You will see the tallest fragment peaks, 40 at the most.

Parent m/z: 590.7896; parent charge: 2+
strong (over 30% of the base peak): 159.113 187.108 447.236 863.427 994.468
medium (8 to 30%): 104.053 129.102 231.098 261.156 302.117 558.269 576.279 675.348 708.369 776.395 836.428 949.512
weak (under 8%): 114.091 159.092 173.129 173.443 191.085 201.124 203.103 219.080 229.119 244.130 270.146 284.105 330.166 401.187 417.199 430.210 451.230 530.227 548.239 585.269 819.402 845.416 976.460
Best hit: SVMSTVEWNK, 99%
PTMs: none; Monoisotopic mass: 1179.5594 Da; Error: +4.4 ppm; Share of listed intensity explained: 81%; Cleavages seen: 7 of 9; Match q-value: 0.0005; Protein match: eIF5-mimic protein 2 (BZW1, Q7L1Q6); Protein positions: 299-308; Neutral mass: 1179.565 Da; Stretches of unproven order: S1-V2, N9-K10
Marked peaks: Imm-M = 104.053; y1-H2O = 129.102; Imm-W = 159.092; a2 = 159.113; int(TV-CO) = 173.129; b2 = 187.108; int(MS-CO) = 191.085; int(TV) = 201.124; int(MS) = 219.080; int(VE) = 229.119; y2-NH3 = 244.130; y2 = 261.156; int(TVE) = 330.166; int(STVE) = 417.199; y3-NH3 = 430.210; y3 = 447.236; y4-H2O = 558.269; y4 = 576.279; y5 = 675.348; y6 = 776.395; y7-H2O = 845.416; y7 = 863.427; y8-H2O = 976.460; y8 = 994.468

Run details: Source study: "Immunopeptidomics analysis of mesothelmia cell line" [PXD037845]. Species of origin: Homo sapiens. A protease was not used on the sample before the peptides were measured. The mass spectrometer used for acquisition was Orbitrap Fusion.